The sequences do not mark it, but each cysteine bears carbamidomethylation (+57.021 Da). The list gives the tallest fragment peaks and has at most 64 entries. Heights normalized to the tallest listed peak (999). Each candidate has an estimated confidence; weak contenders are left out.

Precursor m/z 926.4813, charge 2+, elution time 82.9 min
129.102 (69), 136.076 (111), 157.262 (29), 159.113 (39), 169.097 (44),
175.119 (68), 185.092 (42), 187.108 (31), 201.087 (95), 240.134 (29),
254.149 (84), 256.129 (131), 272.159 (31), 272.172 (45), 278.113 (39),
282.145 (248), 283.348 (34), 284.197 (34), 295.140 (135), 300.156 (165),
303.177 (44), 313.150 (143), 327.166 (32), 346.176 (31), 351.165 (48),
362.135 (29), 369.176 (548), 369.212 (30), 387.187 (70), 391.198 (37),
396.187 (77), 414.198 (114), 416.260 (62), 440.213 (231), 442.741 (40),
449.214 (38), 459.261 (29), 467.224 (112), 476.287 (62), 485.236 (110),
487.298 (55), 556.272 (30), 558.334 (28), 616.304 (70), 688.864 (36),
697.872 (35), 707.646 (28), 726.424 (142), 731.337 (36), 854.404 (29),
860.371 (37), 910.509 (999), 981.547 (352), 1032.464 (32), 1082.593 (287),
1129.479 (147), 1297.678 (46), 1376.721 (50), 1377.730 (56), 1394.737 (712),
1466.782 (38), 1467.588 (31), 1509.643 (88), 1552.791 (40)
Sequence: (+42.01)-ASVSAPSQTAPSPAAALQR
Est. probability: 0.99
Theoretical neutral mass: 1850.9486 Da
Mass error: -0.3 ppm
Cleavages seen: 14 of 18
Protein: Staphylococcal nuclease domain-containing protein (snd1, A0A8P4FZI6)
Position in protein: 2-20
Precursor neutral mass: 1850.948 Da
Order taken from the database: A1-S2, S7-Q8, P11-S12, P13-A14
Ion assignments:
129.102 (69) "?", 136.076 (111) "?", 157.262 (29) "?", 159.113 (39) "int SV-CO", 169.097 (44) "int AP",
175.119 (68) "y1", 185.092 (42) "int PS", 187.108 (31) "int SV", 201.087 (95) "b2", 240.134 (29) "int PAA",
254.149 (84) "?", 256.129 (131) "int SAP", 272.159 (31) "a3", 272.172 (45) "?", 278.113 (39) "?",
282.145 (248) "b3-H2O", 283.348 (34) "?", 284.197 (34) "?", 295.140 (135) "int PSQ-H2O", 300.156 (165) "b3",
303.177 (44) "y2", 313.150 (143) "int PSQ", 327.166 (32) "int SPAA", 346.176 (31) "?", 351.165 (48) "?",
362.135 (29) "?", 369.176 (548) "b4-H2O", 369.212 (30) "?", 387.187 (70) "b4", 391.198 (37) "?",
396.187 (77) "?", 414.198 (114) "int PSQT", 416.260 (62) "y3", 440.213 (231) "b5-H2O", 442.741 (40) "?",
449.214 (38) "?", 459.261 (29) "?", 467.224 (112) "?", 476.287 (62) "?", 485.236 (110) "int PSQTA",
487.298 (55) "y4", 556.272 (30) "?", 558.334 (28) "y5", 616.304 (70) "?", 688.864 (36) "y14-H2O 2+",
697.872 (35) "y14 2+", 707.646 (28) "?", 726.424 (142) "y7", 731.337 (36) "?", 854.404 (29) "?",
860.371 (37) "?", 910.509 (999) "y9", 981.547 (352) "y10", 1032.464 (32) "?", 1082.593 (287) "y11",
1129.479 (147) "?", 1297.678 (46) "y13", 1376.721 (50) "y14-H2O", 1377.730 (56) "y14-H2O 13C", 1394.737 (712) "y14",
1466.782 (38) "?", 1467.588 (31) "?", 1509.643 (88) "?", 1552.791 (40) "?"

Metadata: The analysed material came from Dicentrarchus labrax. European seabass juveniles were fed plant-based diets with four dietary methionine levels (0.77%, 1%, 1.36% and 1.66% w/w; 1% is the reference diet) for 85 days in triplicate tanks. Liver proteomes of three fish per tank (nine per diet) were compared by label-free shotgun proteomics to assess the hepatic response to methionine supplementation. Peptides were produced with trypsin as the protease. Which instrument? Q Exactive.